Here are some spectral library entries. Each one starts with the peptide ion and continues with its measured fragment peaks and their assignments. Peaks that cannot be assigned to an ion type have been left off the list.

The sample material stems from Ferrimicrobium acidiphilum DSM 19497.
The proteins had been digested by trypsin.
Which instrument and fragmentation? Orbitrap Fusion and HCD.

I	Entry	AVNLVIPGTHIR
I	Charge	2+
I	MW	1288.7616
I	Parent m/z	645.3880
M/Z;Abund;annotation
143.118;55;a2
171.113;63;b2
175.119;87;y1
228.134;93;int NL
285.157;335;b3
327.203;163;int VNL
370.245;143;a4
398.240;254;b4
497.310;107;b5
583.335;75;y5
680.387;999;y6
793.472;731;y7
892.541;524;y8
1005.629;86;y9
1119.662;109;y10
$$$$
Probability correct: 99%